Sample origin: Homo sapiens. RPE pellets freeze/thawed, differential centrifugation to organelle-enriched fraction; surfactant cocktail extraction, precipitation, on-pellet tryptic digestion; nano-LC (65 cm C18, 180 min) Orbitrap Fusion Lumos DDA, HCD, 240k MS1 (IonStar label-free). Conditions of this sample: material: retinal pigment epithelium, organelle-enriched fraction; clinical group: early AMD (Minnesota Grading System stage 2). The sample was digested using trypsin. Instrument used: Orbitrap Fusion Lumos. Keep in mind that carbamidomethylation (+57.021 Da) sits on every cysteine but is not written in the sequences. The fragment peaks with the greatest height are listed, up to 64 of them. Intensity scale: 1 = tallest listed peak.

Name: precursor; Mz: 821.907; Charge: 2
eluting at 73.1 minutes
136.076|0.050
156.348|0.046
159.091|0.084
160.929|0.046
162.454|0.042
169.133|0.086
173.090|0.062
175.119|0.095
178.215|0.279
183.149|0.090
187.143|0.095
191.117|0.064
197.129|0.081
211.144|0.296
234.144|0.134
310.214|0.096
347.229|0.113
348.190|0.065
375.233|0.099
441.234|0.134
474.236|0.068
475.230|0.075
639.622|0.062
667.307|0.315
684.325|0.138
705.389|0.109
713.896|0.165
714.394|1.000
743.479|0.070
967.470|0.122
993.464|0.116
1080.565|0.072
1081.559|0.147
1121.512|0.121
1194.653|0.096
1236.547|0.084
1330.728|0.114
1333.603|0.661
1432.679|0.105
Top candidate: IPVPDQCTIEDTVR (99%)
Theoretical neutral mass: 1641.8032 Da
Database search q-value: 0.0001
Taxon: Homo sapiens
Order not fixed by the main ion series: I1-P2, C7-D11, T12-V13
Assigned peaks: y1 (175.119), a2 (183.149), b2 (211.144), b3 (310.214), y3 (375.233), y11++ (667.307), y8 (993.464), y9 (1121.512), y10 (1236.547), y11 (1333.603), y12 (1432.679)